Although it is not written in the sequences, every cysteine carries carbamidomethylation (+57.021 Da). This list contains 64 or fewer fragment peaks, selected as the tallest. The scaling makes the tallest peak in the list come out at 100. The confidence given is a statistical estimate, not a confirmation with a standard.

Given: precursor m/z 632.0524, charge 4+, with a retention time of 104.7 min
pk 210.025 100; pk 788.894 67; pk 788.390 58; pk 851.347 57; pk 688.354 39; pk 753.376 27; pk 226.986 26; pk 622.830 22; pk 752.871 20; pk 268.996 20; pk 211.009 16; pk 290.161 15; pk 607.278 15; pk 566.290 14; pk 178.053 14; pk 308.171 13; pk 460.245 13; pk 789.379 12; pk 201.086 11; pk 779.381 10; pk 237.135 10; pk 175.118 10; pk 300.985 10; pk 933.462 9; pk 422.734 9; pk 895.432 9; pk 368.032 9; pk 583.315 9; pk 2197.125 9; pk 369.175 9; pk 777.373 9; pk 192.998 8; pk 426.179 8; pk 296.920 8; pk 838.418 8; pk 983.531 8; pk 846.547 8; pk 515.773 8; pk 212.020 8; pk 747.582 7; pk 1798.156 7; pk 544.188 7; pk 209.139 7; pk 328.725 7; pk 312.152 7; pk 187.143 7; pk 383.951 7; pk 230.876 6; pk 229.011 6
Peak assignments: y1 at 175.118, internal-AE at 201.086, a2 at 209.139, b2 at 237.135, b3-H2O at 290.161, b3 at 308.171, y7 2+ at 422.734, b8 2+ at 426.179, y4 at 460.245, y9 2+ at 515.773, internal-PSDED at 544.188, y10 2+ at 566.290, b6 at 607.278, y11 2+ at 622.830, y6 at 688.354, y13 2+ at 752.871, y13 2+ 13C at 753.376, y14-H2O 2+ at 779.381, y14 2+ at 788.390, y14 2+ 13C at 788.894, b8 at 851.347, y16 2+ at 895.432
Sequence: HVAPSDEDVAEMLTADREVPTSR (secure)
Precursor mass error: -2.3 ppm
Intensity explained: 56%
From protein: Putative mitochondrial RNA binding complex 1 subunit (C3747_98g103, A0A2V2WGP3)

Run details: Species listed for the study: Leishmania tarentolae and Trypanosoma cruzi cruzi. The protease here was trypsin. Instrument = Q Exactive.